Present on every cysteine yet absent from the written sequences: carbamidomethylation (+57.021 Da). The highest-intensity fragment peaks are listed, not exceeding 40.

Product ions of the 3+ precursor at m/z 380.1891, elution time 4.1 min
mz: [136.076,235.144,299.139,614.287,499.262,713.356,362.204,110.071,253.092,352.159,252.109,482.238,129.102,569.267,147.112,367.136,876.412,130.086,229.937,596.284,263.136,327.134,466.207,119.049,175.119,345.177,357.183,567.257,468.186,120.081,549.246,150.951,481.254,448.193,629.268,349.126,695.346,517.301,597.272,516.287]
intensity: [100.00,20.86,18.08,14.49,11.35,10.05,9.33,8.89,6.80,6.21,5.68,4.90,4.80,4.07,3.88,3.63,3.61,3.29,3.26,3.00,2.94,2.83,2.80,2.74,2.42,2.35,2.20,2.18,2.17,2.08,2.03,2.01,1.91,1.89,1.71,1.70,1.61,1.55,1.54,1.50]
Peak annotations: 147.112 -> y1 +K | 362.204 -> y3 +NT | 499.262 -> y4 +H | 614.287 -> y5 +D | 713.356 -> y6 +V | 357.183 -> y6 2+ | 876.412 -> y7 +Y | 263.136 -> b2 +VY | 129.102 -> y1-H2O | 130.086 -> y1-NH3 | 345.177 -> y3-NH3 | 481.254 -> y4-H2O | 482.238 -> y4-NH3 | 596.284 -> y5-H2O | 299.139 -> y5-NH3 2+ | 695.346 -> y6-H2O | 235.144 -> a2 | 252.109 -> internal HN | 253.092 -> internal DH | 327.134 -> internal YY | 352.159 -> internal VDH | 367.136 -> internal DHN | 466.207 -> internal VDHN | 468.186 -> internal DHNT | 110.071 -> immonium H | 136.076 -> immonium Y
Sequence: VYYVDHNTK [high]
Mods: none
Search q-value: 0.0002

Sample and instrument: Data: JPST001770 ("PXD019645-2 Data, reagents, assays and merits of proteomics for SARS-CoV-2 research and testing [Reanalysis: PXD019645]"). Protease used: trypsin. Instrument = Orbitrap Fusion Lumos.